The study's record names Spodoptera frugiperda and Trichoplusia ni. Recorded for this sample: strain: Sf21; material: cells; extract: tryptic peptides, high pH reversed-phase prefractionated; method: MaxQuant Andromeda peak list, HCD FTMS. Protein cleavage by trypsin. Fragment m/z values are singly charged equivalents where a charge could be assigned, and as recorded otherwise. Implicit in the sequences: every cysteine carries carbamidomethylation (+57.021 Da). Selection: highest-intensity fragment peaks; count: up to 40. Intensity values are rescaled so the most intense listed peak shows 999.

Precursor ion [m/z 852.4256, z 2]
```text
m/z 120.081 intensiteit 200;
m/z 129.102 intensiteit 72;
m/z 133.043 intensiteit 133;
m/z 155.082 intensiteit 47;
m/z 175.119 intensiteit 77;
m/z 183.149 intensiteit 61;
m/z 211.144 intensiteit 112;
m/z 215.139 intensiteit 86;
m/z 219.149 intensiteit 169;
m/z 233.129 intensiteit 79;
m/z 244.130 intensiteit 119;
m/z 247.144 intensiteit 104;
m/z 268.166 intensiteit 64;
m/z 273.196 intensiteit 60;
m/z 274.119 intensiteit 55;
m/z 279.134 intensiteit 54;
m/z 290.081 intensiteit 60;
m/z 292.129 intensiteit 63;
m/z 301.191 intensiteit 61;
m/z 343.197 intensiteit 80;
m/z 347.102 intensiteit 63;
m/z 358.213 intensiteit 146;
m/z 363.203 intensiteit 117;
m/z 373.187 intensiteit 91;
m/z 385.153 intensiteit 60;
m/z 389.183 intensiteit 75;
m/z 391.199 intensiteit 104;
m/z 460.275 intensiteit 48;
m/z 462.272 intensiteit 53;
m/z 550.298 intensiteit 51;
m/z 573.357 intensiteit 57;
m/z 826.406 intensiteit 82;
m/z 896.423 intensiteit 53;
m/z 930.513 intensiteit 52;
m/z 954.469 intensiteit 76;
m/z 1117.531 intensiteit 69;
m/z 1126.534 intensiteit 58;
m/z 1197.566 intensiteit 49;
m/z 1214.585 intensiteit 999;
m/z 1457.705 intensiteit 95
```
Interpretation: VFSGVPYQFEEVFR [almost certain]
Chemical formula: C82H114N18O22; Monoisotopic mass: 1702.8355 Da; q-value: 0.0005; From protein: SFRICE_015688 (SFRICE_015688, A0A2H1WY32); Position in protein: 357-370; Protein's organism: Spodoptera frugiperda; Precursor neutral mass: 1702.837 Da
Peak annotations: 120.081 is imm. F; 175.119 is y1; 219.149 is a2; 244.130 is internal-SGV; 247.144 is b2; 292.129 is internal-YQ; 363.203 is a4; 373.187 is b4-H2O; 389.183 is internal-PYQ; 391.199 is b4; 550.298 is y4; 826.406 is y6; 954.469 is y7; 1117.531 is y8; 1197.566 is y9-NH3; 1214.585 is y9; 1457.705 is y12